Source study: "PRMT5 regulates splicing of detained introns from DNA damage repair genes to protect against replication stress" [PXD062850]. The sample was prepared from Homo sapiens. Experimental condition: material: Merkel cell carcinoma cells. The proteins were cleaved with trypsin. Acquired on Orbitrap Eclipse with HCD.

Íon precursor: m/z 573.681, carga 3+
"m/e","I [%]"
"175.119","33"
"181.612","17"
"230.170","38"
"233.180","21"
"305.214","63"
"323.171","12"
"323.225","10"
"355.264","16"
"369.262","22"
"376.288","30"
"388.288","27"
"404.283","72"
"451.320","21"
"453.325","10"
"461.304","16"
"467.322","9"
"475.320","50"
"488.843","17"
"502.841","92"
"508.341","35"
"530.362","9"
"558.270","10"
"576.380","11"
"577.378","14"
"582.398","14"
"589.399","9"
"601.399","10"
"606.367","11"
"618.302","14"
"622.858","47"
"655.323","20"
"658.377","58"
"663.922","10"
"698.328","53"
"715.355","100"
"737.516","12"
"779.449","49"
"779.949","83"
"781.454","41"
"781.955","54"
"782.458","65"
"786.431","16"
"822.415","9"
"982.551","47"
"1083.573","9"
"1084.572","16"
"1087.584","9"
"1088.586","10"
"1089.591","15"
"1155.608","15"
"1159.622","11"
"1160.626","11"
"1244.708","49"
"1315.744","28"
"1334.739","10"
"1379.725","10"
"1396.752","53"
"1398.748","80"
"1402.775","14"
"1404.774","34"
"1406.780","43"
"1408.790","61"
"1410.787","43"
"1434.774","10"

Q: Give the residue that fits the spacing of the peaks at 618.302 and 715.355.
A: Measured gap 97.053 versus residue mass 97.053: a match to proline (P).

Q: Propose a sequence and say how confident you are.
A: (+304.21)-VAPK(+304.21)PPQMSR 99%

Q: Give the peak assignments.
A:
y1 175.119
y5 618.302
y6 715.355
y8 1244.708
y8++ 622.858
y9 1315.744
y9++ 658.377
b1 404.283
b2 475.320
b4++ 502.841
b7++ 663.922
y6-NH3 698.328
a1 376.288
internal-PPQ 323.171
internal-APK(+304.21) 601.399
whole tag 305.214

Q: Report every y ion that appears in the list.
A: y1, y5, y6, y8 and y9.